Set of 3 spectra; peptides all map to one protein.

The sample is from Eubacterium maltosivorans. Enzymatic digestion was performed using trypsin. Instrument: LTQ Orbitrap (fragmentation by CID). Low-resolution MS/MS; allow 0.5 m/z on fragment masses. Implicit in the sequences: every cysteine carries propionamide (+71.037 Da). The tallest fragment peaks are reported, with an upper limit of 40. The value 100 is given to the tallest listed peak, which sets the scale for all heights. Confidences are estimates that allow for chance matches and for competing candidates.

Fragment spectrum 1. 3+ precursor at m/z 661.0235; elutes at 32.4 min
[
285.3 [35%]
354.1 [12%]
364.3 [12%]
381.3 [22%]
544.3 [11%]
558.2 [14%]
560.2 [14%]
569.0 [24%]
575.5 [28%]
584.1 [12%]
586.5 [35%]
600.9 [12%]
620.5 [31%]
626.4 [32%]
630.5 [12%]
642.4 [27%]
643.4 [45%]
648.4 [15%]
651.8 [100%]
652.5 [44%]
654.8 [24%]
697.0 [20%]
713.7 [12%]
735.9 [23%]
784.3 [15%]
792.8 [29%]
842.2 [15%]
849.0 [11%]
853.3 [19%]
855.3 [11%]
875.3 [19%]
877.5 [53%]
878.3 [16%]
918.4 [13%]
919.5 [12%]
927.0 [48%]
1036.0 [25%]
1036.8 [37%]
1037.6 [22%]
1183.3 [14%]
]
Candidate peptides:
1. KVAVIGYGSQGHAHALNMK (confidence 99%)
Fragment ions: 381.3 -> b4-NH3, 569.0 -> b17^3+, 735.9 -> y14^2+, 784.3 -> y7, 792.8 -> y15^2+, 842.2 -> y16^2+, 877.5 -> y17^2+, 927.0 -> y18^2+

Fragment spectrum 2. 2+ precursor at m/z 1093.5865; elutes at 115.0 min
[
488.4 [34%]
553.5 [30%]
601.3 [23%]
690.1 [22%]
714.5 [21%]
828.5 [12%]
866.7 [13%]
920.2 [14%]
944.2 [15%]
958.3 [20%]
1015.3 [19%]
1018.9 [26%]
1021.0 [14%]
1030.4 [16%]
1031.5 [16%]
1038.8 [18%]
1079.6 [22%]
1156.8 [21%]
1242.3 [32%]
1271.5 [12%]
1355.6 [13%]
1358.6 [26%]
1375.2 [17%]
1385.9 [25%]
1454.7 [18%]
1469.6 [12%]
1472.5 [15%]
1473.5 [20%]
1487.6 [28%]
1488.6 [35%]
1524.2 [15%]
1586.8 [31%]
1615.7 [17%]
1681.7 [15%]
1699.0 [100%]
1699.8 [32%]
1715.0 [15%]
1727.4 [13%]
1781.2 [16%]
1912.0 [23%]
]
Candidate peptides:
1. TVAEAVKESDVIMVLLPDEK (confidence 99%)
Fragment ions: 488.4 -> y4, 601.3 -> y5, 714.5 -> y6, 828.5 -> b8, 944.2 -> y8, 958.3 -> y17^2+, 1030.4 -> b10, 1156.8 -> y10, 1242.3 -> b12, 1271.5 -> y11, 1355.6 -> b13-H2O, 1358.6 -> y12, 1454.7 -> b14-H2O, 1469.6 -> y13-H2O, 1472.5 -> b14, 1487.6 -> y13, 1615.7 -> y14, 1681.7 -> b16-NH3, 1699.0 -> b16, 1699.8 -> b16 isotope, 1715.0 -> y15

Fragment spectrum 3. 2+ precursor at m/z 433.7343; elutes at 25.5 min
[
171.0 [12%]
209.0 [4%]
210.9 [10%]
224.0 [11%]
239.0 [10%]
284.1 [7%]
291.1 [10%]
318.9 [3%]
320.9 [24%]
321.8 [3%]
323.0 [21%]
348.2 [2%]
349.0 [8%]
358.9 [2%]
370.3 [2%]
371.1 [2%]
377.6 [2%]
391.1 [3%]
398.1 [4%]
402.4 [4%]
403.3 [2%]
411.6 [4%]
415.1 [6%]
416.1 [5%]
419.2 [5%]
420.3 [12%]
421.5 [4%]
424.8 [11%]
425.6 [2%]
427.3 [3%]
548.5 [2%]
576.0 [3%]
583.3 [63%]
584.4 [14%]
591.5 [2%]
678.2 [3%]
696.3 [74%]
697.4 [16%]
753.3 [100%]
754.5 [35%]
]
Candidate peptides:
1. IGLYEGSK (confidence 99%)
Fragment ions: 171.0 -> b2, 284.1 -> b3, 291.1 -> y3, 349.0 -> y6^2+, 419.2 -> a4, 420.3 -> y4, 421.5 -> y4 isotope, 424.8 -> prec-H2O^2+, 583.3 -> y5, 584.4 -> y5 isotope, 696.3 -> y6, 697.4 -> y6 isotope, 753.3 -> y7, 754.5 -> y7 isotope

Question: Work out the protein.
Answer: Ketol-acid reductoisomerase (NADP(+)) (ilvC, A0A4P9C686).

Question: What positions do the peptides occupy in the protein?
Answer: KVAVIGYGSQGHAHALNMK (19-37), IGLYEGSK (45-52), TVAEAVKESDVIMVLLPDEK (66-85).

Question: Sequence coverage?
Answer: 47 out of 329 residues (14%).